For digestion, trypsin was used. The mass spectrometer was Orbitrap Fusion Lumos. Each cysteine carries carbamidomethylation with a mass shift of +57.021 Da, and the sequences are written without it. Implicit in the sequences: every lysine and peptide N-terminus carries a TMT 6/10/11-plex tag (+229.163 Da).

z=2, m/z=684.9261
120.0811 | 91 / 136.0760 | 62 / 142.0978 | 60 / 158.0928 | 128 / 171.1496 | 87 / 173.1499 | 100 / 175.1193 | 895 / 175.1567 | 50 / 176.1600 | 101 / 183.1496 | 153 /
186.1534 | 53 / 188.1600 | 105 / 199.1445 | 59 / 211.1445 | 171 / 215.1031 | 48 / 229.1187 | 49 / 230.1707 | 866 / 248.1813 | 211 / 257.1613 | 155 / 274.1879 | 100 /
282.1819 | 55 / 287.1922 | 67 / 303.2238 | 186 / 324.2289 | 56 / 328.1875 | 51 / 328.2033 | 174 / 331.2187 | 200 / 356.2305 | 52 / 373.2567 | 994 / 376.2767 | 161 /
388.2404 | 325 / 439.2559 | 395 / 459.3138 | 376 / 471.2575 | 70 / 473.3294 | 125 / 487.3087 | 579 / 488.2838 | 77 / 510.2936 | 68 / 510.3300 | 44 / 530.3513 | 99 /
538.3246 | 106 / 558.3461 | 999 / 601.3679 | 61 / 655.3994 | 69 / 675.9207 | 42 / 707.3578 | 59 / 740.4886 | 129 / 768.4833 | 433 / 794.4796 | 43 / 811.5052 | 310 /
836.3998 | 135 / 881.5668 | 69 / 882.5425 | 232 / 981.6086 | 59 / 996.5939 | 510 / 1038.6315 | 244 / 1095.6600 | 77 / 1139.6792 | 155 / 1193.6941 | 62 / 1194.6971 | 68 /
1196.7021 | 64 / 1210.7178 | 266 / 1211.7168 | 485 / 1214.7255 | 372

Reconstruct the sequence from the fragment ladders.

Neutral mass 1367.838 Da (precursor m/z 684.9261, 2+).

y series, C-terminal end first, starting from the mass of water plus a proton (19.018):
y1 175.1193: +156.1015 = R
y2 274.1879: +99.0686 = V
y3 373.2567: +99.0688 = V
y4 488.2838: +115.0271 = D
y5 601.3679: +113.0841 = L/I
y7 811.5052: +210.1373 = a mass that would fit L/I + P
y8 882.5425: +71.0373 = A
y9 981.6086: +99.0661 = V
y10 1038.6315: +57.0229 = G
Subtract the last y ion from the whole peptide (MH+): 330.21 = T with the terminal +229.16

With a proton (1.007) as the starting point, the b ladder from the N-terminus reads:
b1 331.2187: +330.2114 = T with the terminal +229.16
b2 388.2404: +57.0217 = G
b3 487.3087: +99.0683 = V
b4 558.3461: +71.0374 = A
b5 655.3994: +97.0533 = P
b6 768.4833: +113.0839 = L/I
b7 881.5668: +113.0835 = L/I
b8 996.5939: +115.0271 = D
b9 1095.6600: +99.0661 = V
Gap between the last b ion and the whole peptide (MH+, less water): 255.17 = a mass that would fit R + V

It matches TGVAPIIDVVR, which is 1367.834 Da by calculation. Note that the steps do not separate L from I.

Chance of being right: 99%
Fragment ions:
558.35	b4
373.26	y3
175.12	y1
230.17	intact tag
487.31	b3
996.59	b8
768.48	b6
439.26	internal PIID
459.31	a3
388.24	b2
811.51	y7
1038.63	y10
882.54	y8
331.22	b1
303.22	a1
211.14	internal PI
257.16	y2-NH3
183.15	internal PI-CO
740.49	a6
158.09	y1-NH3
538.32	internal PIIDV
274.19	y2
530.35	a4
171.15	internal VV-CO
488.28	y4
1095.66	b9
471.26	y4-NH3
881.57	b7
655.40	b5
601.37	y5
199.14	internal VV
981.61	y9
324.23	internal PII
282.18	internal API
356.23	y3-NH3
328.19	internal IDV
229.12	internal ID
215.10	internal DV
794.48	y7-NH3
675.92	parent-H2O++